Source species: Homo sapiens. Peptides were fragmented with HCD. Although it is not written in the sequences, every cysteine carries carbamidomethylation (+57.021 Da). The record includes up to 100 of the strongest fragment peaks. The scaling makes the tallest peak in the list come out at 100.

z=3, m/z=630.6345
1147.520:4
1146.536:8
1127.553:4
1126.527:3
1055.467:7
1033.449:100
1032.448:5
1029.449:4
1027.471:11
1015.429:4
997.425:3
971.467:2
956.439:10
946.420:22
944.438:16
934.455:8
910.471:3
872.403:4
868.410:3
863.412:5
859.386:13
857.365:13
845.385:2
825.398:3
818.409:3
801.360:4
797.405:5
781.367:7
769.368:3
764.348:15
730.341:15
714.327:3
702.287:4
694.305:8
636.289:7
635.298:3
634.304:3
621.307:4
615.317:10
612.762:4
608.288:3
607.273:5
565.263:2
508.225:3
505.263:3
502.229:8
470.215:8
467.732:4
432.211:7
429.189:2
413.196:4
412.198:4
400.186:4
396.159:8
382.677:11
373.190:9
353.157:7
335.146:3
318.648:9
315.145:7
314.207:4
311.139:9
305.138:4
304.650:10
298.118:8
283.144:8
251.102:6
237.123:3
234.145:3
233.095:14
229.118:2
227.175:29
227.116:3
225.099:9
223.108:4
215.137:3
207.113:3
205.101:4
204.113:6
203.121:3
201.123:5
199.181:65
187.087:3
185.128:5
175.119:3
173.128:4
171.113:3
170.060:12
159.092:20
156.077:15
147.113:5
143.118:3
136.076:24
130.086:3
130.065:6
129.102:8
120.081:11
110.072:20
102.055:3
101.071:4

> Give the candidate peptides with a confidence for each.
HSQPWQVAVYSHGWAH
Probability correct: 99%
Could also be: none found

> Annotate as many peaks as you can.
- Imm-Q, 101.071
- Imm-H, 110.072
- Imm-Y, 136.076
- y_1, 156.077
- Imm-W, 159.092
- b_2, 225.099
- y_2, 227.116
- int(GWA), 315.145
- b_5++, 318.648
- b_3-H2O, 335.146
- b_3, 353.157
- b_6++, 382.677
- int(QPW), 412.198
- y_3, 413.196
- y_7++, 429.189
- b_7++, 432.211
- b_8++, 467.732
- y_4, 470.215
- y_5, 607.273
- b_5, 636.289
- y_6, 694.305
- b_13-H2O++, 730.341
- b_6, 764.348
- y_13++, 769.368
- y_7, 857.365
- b_15-NH3++, 859.386
- b_7, 863.412
- y_15-NH3++, 868.410
- b_8, 934.455
- y_8, 956.439
- y_9, 1027.471

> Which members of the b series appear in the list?
b2, b3, b5, b6, b7 and b8.